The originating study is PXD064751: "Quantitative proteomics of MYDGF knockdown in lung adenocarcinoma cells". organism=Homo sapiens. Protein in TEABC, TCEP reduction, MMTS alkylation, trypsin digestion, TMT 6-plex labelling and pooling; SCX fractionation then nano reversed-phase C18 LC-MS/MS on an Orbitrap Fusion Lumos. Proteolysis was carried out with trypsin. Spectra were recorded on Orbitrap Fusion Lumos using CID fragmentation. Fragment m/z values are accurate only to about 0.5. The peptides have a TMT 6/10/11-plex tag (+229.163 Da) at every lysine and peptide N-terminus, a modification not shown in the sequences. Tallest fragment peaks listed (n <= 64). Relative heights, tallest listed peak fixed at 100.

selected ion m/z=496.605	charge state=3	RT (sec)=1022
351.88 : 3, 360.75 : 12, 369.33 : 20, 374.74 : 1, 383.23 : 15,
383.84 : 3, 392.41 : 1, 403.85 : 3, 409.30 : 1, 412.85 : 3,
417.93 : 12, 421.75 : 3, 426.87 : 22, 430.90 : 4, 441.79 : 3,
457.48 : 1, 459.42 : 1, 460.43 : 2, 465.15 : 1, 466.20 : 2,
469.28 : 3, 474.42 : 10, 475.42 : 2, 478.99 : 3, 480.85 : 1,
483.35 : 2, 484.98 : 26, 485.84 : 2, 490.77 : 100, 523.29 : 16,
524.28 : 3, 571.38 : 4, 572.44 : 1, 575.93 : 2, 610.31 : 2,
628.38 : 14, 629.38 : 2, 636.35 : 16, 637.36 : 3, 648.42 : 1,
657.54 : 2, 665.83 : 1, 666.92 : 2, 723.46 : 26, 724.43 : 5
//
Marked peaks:
mz,ion
523.29,y4
636.35,y5
723.46,y6
430.90,y7^2
571.38,b3
628.38,b4
383.23,b5^2
426.87,b6^2
657.54,b10^2
421.75,y7-H2O^2
417.93,b6-H2O^2
474.42,b7-H2O^2
490.77,parent-H2O^3
524.28,y4 iso1
572.44,b3 iso1
629.38,b4 iso1
637.36,y5 iso1
724.43,y6 iso1
Best candidate: NLNGHSIGQYR
Confidence: 99%
Could also be: none in contention
PTMs: only the fixed ones; Molecular formula: C61[13C]4H103N20[15N]O19; Protein match: Methionine aminopeptidase 2 (METAP2, P50579); Location: 327-337; Measured neutral mass: 1486.793 Da; Order taken from the database: N1-N3, G8-Y10